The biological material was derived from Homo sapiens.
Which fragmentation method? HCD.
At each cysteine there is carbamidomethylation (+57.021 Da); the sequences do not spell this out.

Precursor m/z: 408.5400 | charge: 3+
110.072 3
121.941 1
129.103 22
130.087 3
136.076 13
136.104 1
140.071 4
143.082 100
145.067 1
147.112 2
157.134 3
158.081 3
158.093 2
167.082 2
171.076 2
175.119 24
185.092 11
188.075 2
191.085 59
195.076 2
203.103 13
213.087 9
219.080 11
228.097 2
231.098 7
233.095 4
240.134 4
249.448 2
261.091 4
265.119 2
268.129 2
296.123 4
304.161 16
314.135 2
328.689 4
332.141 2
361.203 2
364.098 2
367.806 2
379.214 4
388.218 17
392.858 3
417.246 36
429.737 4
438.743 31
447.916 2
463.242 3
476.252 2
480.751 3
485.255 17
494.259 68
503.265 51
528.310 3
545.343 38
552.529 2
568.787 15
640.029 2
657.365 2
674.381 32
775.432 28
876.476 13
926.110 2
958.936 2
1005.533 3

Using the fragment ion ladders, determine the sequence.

Neutral mass 1222.598 Da (precursor m/z 408.5400, 3+).

y ladder from the C-terminus, baseline water + proton = 19.018:
y1 175.119: +156.101 = R
y2 304.161: +129.042 = E
y3 417.246: +113.085 = L/I
y4 545.343: +128.097 = K
y5 674.381: +129.038 = E
y6 775.432: +101.051 = T
y7 876.476: +101.044 = T
y8 1005.533: +129.057 = E
Last y ion to MH+: 218.07 = a gap that fits A + M(+15.99), or M + S (order open)

Sequence with mass gaps: [218.07 Da]ETTEKLER. L is written for L/I.

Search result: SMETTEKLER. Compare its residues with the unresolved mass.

Gap 218.07 -> SM (218.073)
Total: 1222.586 Da calculated, 1222.598 Da from the precursor.

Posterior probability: 0.90
Interpreted peaks: 175.119 is y1 +R, 304.161 is y2 +E, 417.246 is y3 +L, 545.343 is y4 +K, 674.381 is y5 +E, 775.432 is y6 +T, 388.218 is y6++, 876.476 is y7 +T, 438.743 is y7++, 1005.533 is y8 +E, 503.265 is y8++, 568.787 is y9++ +M, 219.080 is b2 +SM, 158.093 is y1-NH3, 528.310 is y4-NH3, 657.365 is y5-NH3, 328.689 is y5-H2O++, 379.214 is y6-H2O++, 429.737 is y7-H2O++, 494.259 is y8-H2O++, 191.085 is a2, 185.092 is int TT-H2O, 203.103 is int TT, 213.087 is int ET-H2O, 231.098 is int ET, 233.095 is int ME-CO, 261.091 is int ME